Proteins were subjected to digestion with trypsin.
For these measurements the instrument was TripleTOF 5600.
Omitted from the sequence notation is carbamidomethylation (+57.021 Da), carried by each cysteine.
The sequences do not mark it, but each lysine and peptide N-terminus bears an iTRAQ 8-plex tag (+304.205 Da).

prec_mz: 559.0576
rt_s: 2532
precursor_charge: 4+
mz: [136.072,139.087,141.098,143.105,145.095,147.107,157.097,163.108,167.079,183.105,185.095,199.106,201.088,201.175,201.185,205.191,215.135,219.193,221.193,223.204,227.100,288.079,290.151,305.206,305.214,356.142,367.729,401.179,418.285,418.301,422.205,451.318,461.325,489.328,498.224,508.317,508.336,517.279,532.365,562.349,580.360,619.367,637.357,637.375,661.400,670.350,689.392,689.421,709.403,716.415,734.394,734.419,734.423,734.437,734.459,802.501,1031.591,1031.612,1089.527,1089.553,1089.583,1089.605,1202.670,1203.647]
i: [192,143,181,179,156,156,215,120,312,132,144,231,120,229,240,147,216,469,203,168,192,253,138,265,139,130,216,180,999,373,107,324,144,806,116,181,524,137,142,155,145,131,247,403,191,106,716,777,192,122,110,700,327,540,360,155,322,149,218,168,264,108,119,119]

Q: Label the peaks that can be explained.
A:
- 288.08: internal GDD
- 305.21: tag ion
- 367.73: y4²⁺
- 418.30: b1
- 451.32: y1
- 489.33: b2
- 508.34: y2
- 532.37: a3
- 619.37: y3-H2O
- 637.38: y3
- 689.42: b4
- 716.42: y4-H2O
- 734.44: y4
- 802.50: b5
- 1031.61: y7
- 1089.58: b8
- 1202.67: b9

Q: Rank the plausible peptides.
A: LAAELGDDLPSLPEGK [0.99]

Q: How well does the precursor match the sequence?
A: From the calculated m/z, 559.0688, an error of -20.1 ppm follows.

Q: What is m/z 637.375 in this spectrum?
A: Identity of m/z 637.375: y3 - the last 3 residues (EGK), charge 1+.

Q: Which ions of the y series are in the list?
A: y1, y2, y3, y4 and y7.

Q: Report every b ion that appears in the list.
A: b1, b2, b4, b5, b8 and b9.